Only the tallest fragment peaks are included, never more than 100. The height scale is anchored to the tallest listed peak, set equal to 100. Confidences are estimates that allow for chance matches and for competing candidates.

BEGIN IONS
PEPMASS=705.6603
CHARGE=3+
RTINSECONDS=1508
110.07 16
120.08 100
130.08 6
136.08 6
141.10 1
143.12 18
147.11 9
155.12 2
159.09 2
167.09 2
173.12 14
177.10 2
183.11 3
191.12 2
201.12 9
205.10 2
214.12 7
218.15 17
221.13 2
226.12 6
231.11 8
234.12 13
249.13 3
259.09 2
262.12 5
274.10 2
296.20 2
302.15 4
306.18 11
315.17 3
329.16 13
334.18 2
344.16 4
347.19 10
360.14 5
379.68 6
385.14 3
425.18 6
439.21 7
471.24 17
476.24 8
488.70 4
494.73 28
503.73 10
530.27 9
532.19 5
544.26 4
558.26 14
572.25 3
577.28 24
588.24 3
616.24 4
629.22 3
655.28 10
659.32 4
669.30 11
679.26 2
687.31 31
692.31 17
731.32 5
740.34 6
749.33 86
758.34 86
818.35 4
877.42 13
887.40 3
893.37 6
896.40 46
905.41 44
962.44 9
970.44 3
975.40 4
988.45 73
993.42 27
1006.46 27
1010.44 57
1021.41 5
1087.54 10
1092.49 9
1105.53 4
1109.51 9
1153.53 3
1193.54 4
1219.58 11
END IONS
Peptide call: [Carbamidomethyl]-LYHSEAFTVNFGDTEEAK - 70%; alternatively none of these - 30%
Neutral mass: 2113.959 Da
Peaks accounted for:
147.11 → y1
218.15 → y2
347.19 → y3
476.24 → y4
577.28 → y5
692.31 → y6
749.33 → y7
896.40 → y8
1010.44 → y9
1109.51 → y10
334.18 → b2
471.24 → b3
558.26 → b4
687.31 → b5
344.16 → b5^2
758.34 → b6
379.68 → b6^2
905.41 → b7
1006.46 → b8
503.73 → b8^2
1105.53 → b9
1219.58 → b10
201.12 → y2-NH3
731.32 → y7-H2O
993.42 → y9-NH3
1092.49 → y10-NH3
1193.54 → y11-NH3
669.30 → b5-H2O
740.34 → b6-H2O
887.40 → b7-H2O
988.45 → b8-H2O
494.73 → b8-H2O^2
143.12 → a1
306.18 → a2
659.32 → a5
877.42 → a7
177.10 → internal FG-CO
205.10 → internal FG
214.12 → internal VN
259.09 → internal EE
274.10 → internal GDT
315.17 → internal TVN
360.14 → internal TEE
425.18 → internal HSEA
110.07 → immonium H
120.08 → immonium F
136.08 → immonium Y

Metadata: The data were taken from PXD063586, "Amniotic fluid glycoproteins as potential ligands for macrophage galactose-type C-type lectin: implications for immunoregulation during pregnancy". Origin (species): Homo sapiens. Experimental condition: material: amniotic fluid. The digesting enzyme was trypsin. The spectra were recorded on Orbitrap Exploris 480.